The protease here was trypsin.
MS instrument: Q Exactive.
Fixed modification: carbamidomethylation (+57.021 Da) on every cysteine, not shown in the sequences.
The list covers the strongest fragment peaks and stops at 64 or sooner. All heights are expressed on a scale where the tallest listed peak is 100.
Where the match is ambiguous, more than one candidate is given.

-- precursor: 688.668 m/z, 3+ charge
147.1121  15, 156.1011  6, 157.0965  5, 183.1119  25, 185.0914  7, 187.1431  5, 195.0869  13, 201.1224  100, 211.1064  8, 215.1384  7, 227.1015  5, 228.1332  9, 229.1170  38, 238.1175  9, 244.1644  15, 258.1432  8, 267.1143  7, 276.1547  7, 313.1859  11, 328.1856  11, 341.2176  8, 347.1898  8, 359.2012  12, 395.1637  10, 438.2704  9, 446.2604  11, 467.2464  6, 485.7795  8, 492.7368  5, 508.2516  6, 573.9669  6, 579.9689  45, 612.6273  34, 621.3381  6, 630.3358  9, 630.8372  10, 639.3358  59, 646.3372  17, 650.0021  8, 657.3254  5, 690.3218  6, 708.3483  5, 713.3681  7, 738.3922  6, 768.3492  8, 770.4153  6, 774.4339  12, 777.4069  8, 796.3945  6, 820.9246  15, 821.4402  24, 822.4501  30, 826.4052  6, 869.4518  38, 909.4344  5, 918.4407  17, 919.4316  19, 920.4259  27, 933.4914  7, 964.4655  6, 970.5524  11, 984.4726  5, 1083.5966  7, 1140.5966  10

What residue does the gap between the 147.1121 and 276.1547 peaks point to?
Here the gap is 129.0426, a match for glutamate (E) with its residue mass of 129.0426.

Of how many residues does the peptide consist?
18 residues.

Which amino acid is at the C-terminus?
K, lysine.

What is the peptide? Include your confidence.
EVPSKEEQS[Phospho]PVKAEVAEK 0.99

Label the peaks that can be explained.
* 201.1224 = a2
* 229.1170 = b2
* 869.4518 = y16-H3PO4²⁺
* 612.6273 = y16³⁺
* 918.4407 = y16²⁺
* 646.3372 = y6
* 147.1121 = y1
* 820.9246 = y15-H3PO4²⁺
* 774.4339 = y7
* 970.5524 = y9
* 313.1859 = internal PSK
* 446.2604 = y4
* 347.1898 = y3
* 777.4069 = y14-H3PO4²⁺
* 485.7795 = y9²⁺
* 211.1064 = b2-H2O
* 258.1432 = y2-H2O
* 713.3681 = y13-H3PO4²⁺
* 276.1547 = y2
* 826.4052 = y14²⁺
* 909.4344 = b8-H2O